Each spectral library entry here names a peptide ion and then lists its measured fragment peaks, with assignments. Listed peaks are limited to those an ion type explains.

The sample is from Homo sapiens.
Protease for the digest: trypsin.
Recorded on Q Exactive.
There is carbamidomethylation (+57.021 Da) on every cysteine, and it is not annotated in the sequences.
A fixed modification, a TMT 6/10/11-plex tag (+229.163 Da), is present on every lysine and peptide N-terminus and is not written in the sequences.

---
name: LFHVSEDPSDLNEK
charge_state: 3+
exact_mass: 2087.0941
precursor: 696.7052
mz_values: [110.071, 157.097, 185.092, 187.108, 217.082, 230.170, 237.135, 282.108, 285.135, 300.119, 315.260, 332.109, 343.254, 376.276, 415.146, 462.328, 487.308, 490.323, 505.318, 599.387, 602.335, 619.361, 627.382, 698.455, 726.450, 732.446, 795.471, 813.483, 847.473, 914.530, 924.514, 934.504, 942.524, 1031.557, 1039.542, 1057.552]
intensity_values: [4160, 420, 608, 298, 299, 4077, 318, 844, 374, 1753, 1003, 526, 3393, 2766, 269, 1027, 536, 8661, 1908, 3818, 538, 3176, 9999, 718, 1743, 1697, 1091, 1418, 1097, 314, 440, 952, 662, 1328, 499, 2607]
label: ["imm H", "PS-CO internal", "PS internal", "VS internal", "SE internal", "cleaved tag", "HV internal", "DPS-H2O internal", "FH internal", "DPS internal", "a1", "SED internal", "b1", "y1", "DPSD internal", "a2", "y2-H2O", "b2", "y2", "a3", "y3-NH3", "y3", "b3", "a4", "b4", "y4", "b5-H2O", "b5", "y5", "a6", "b6-H2O", "y6", "b6", "y7", "b7-H2O", "b7"]
Confidence in the match: high, 99%

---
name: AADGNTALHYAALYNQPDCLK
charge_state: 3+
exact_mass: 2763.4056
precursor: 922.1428
mz_values: [110.071, 230.170, 235.107, 273.134, 301.130, 301.207, 372.244, 373.117, 376.275, 487.271, 489.360, 544.293, 649.391, 731.387, 741.373, 759.384, 764.418, 802.425, 812.409, 830.422, 861.471, 915.509, 943.505, 972.506, 1052.568, 1080.564, 1103.574, 1215.631, 1243.626, 1266.637, 1314.662, 1385.694]
intensity_values: [9999, 3415, 397, 917, 1128, 898, 507, 658, 2595, 2258, 859, 682, 2420, 945, 2817, 4755, 618, 1119, 2428, 7353, 3908, 1122, 9804, 795, 1069, 3999, 407, 367, 1244, 478, 1828, 835]
label: ["imm H", "cleaved tag", "YA internal", "HY-CO internal", "HY internal", "b1", "b2", "PDC internal", "y1", "b3", "y2", "b4", "y3", "a6", "b6-H2O", "b6", "y4", "a7", "b7-H2O", "b7", "y5", "a8", "b8", "y6-NH3", "a9", "b9", "y7", "a10", "b10", "y8", "b11", "b12"]
Confidence in the match: high, 99%

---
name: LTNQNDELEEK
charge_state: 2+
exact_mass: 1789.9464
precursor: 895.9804
mz_values: [230.170, 315.259, 343.254, 376.276, 444.302, 505.318, 558.343, 616.356, 634.362, 658.409, 686.406, 747.444, 800.447, 876.484, 887.468, 915.473, 991.509, 1044.517, 1105.552]
intensity_values: [9999, 1728, 2622, 2296, 1319, 1423, 681, 578, 1142, 972, 922, 940, 745, 903, 884, 2030, 620, 1305, 965]
label: ["cleaved tag", "a1", "b1", "y1", "b2", "y2", "b3", "y3-H2O", "y3", "a4", "b4", "y4", "b5", "y5", "precursor-NH3++", "b6", "y6", "b7", "y7"]
Confidence in the match: high, 99%

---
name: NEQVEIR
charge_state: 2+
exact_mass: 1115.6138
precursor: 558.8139
mz_values: [102.055, 112.087, 158.092, 175.119, 230.170, 258.108, 271.176, 288.203, 316.218, 344.213, 417.246, 445.261, 473.256, 516.314, 549.809, 573.319, 584.287, 601.314, 644.373, 672.387, 683.356, 700.382, 773.415, 801.429, 812.399, 829.425]
intensity_values: [807, 405, 1650, 7133, 2578, 318, 1512, 9999, 500, 1780, 427, 906, 2900, 444, 329, 1041, 342, 8676, 1627, 1527, 363, 4904, 984, 1986, 551, 8573]
label: ["imm E", "imm R-NH3", "y1-NH3", "y1", "cleaved tag", "EQ internal", "y2-NH3", "y2", "a1", "b1", "y3", "a2", "b2", "y4", "precursor-H2O++", "a3", "b3-NH3", "b3", "y5", "a4", "b4-NH3", "b4", "y6", "a5", "b5-NH3", "b5"]
Confidence in the match: high, 99%

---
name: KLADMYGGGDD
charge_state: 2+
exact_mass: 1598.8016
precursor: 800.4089
mz_values: [115.050, 134.045, 136.076, 173.056, 230.077, 230.170, 249.071, 287.098, 509.311, 559.432, 587.428, 590.839, 619.354, 672.520, 700.511, 771.547, 886.576, 989.622, 1017.617]
intensity_values: [222, 325, 965, 346, 358, 2203, 372, 347, 969, 211, 814, 211, 358, 162, 324, 161, 9999, 194, 312]
label: ["GG internal", "y1", "imm Y", "GD internal", "GGD internal", "cleaved tag", "y2", "GGGD internal", "b5++", "a1", "b1", "b6++", "b7++", "a2", "b2", "b3", "b4", "a5", "b5"]
Confidence in the match: high, 99%